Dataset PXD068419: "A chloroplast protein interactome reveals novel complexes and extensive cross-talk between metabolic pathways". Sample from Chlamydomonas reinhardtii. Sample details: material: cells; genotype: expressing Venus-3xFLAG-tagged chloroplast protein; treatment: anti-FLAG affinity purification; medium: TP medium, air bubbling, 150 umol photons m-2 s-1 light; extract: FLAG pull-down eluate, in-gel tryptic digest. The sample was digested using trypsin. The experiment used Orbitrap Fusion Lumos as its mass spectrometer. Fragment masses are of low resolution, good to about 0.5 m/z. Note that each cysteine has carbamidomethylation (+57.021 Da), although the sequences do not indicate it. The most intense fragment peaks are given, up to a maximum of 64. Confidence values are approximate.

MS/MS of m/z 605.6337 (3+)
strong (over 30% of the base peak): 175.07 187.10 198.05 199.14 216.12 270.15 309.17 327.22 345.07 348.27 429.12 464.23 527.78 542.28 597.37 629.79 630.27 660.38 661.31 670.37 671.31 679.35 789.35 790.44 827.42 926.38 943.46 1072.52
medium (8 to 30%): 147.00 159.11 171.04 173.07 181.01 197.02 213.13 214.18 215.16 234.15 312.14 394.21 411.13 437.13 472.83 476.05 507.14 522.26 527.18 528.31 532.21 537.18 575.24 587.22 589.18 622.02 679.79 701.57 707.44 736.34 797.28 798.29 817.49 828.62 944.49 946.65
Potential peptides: {"(+42.01)-SSQLVWECIKGHNSK": "secure"}
Molecular formula: C78H123N23O25S
Share of listed intensity explained: 26%
Bond coverage: 10 of 14
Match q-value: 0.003
Precursor neutral mass: 1813.879 Da
Order not shown by the fragments: S1-Q3, C8-I9, G11-H12
Fragment ions: y1 = 147.00 | Imm-W = 159.11 | y2 = 234.15 | b3 = 345.07 | y3 = 348.27 | y9++ = 537.18 | y5 = 542.28 | y10++ = 630.27 | y6 = 670.37 | y11++ = 679.35 | y12++ = 736.34 | y8 = 943.46 | y8 13C = 944.49 | y9 = 1072.52